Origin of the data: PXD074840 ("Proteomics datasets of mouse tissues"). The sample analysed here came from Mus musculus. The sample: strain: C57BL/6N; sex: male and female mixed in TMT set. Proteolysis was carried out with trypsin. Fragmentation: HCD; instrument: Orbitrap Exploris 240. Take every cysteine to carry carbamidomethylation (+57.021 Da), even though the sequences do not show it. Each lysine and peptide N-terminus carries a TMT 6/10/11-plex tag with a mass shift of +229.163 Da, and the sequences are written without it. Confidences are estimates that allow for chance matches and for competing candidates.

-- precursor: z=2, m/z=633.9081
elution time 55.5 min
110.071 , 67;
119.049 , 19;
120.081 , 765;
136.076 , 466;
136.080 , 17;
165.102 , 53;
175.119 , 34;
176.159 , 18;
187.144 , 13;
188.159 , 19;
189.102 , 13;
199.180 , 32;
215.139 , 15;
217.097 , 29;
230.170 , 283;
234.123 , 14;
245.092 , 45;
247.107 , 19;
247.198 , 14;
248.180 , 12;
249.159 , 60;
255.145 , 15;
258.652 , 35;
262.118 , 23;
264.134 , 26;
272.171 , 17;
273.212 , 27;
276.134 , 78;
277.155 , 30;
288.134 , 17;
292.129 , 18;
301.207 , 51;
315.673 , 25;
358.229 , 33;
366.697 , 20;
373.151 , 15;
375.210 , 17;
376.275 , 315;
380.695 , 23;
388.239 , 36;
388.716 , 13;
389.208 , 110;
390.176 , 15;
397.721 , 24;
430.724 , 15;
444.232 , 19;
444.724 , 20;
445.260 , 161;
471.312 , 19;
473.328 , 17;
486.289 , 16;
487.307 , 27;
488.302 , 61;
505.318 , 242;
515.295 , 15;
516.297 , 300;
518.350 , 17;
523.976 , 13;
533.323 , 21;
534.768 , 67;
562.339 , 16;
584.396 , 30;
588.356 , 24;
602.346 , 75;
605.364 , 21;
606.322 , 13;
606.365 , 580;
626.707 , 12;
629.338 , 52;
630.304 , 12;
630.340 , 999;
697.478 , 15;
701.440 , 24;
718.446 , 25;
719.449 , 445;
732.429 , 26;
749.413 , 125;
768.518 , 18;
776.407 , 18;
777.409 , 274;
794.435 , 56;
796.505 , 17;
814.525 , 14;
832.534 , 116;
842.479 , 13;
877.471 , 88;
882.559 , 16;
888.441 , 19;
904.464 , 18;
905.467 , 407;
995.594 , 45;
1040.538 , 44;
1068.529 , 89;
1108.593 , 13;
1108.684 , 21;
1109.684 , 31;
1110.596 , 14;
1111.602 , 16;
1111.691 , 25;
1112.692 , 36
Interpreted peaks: 175.119 y1 +R, 272.171 y2 +P, 796.505 y7, 358.229 b1 +Q, 471.312 b2 +L, 584.396 b3 +L, 697.478 b4 +L, 768.518 b5 +A, 882.559 b6 +N, 255.145 y2-NH3, 277.155 y5-NH3++, 230.170 whole tag
Ranking:
* QLLLANIPR, very likely, 90%
Modified residues: only the fixed ones
Chemical formula: C55[13C]4H104N15[15N]O14
Protein's organism: Mus musculus